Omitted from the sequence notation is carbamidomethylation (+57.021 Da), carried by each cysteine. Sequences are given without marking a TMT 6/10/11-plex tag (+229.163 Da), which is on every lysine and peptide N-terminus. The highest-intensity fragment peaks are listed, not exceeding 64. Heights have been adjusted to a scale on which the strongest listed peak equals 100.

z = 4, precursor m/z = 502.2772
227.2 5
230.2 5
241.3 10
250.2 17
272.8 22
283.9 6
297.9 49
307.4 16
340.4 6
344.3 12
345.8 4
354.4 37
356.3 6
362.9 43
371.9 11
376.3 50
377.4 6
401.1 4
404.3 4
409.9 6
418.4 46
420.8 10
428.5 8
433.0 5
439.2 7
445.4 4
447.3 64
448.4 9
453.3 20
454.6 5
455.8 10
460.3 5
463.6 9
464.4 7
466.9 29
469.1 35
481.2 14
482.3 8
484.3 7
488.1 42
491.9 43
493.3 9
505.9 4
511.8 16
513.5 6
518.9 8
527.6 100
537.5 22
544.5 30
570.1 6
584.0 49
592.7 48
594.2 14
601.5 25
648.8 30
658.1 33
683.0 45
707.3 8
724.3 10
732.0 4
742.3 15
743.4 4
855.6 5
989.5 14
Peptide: NHLLQFALES[Phospho]PAK
P(correct): 99%
Modified residues: phosphorylation on S10
Calculated monoisotopic mass: 2005.0804 Da
Intensity explained: 65%
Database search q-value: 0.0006
Protein's organism: Homo sapiens
Annotated peaks:
| m/z | ion |
|---|---|
| 376.3 | y1 |
| 447.3 | y2 |
| 544.5 | y3 |
| 272.8 | y3^2 |
| 356.3 | y4^2 |
| 420.8 | y5^2 |
| 344.3 | b1 |
| 481.2 | b2 |
| 241.3 | b2^2 |
| 594.2 | b3 |
| 297.9 | b3^2 |
| 354.4 | b4^2 |
| 418.4 | b5^2 |
| 491.9 | b6^2 |
| 527.6 | b7^2 |
| 584.0 | b8^2 |
| 648.8 | b9^2 |
| 307.4 | y4-H3PO4^2 |
| 371.9 | y5-H3PO4^2 |
| 855.6 | y6-H3PO4 |
| 428.5 | y6-H3PO4^2 |
| 537.5 | y8-H3PO4^2 |
| 601.5 | y9-H3PO4^2 |
| 658.1 | y10-H3PO4^2 |
| 683.0 | b10-H3PO4^2 |
| 453.3 | a2 |
| 377.4 | y1 M+1 |
| 448.4 | y2 M+1 |

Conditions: The biological material was derived from Homo sapiens. Conditions of this sample: strain: HEK293T; material: cells; extract: phosphopeptide enrichment (Fe-NTA); fraction: 1. The proteins were cleaved with trypsin. For these measurements the instrument was Orbitrap Fusion Lumos and fragmentation was done by CID. Fragment masses are of low resolution, good to about 0.5 m/z.